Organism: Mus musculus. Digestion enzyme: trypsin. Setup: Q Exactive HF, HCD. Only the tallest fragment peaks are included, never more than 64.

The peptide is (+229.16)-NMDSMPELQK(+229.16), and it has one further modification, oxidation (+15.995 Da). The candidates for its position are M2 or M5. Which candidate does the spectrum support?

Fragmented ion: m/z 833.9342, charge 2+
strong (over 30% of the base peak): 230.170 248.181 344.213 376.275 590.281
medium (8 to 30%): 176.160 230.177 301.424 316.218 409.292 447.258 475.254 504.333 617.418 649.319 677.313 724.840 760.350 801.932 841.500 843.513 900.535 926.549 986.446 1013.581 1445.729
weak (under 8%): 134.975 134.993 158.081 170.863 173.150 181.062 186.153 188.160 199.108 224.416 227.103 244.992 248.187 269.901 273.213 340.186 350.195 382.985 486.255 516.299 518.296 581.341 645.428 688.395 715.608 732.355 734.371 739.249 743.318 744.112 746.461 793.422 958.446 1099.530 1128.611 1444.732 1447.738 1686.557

For b2 at 475.254, b3 at 590.281 and b4 at 677.313, M5 gives a match and placement on M2 gives none. The modification is located at M5, i.e. (+229.16)-NMDSM(+15.99)PELQK(+229.16).

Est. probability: 99%
Labelled peaks:
230.170: cleaved tag
316.218: a1
340.186: int(PEL)
344.213: b1
376.275: y1
447.258: a2
475.254: b2
504.333: y2
590.281: b3
617.418: y3
649.319: a4
677.313: b4
746.461: y4
760.350: b5-CH4SO
801.932: precursor-CH4SO(2+)
843.513: y5
926.549: y6-CH4SO
986.446: b7-CH4SO
1013.581: y7-CH4SO
1099.530: b8-CH4SO
1128.611: y8-CH4SO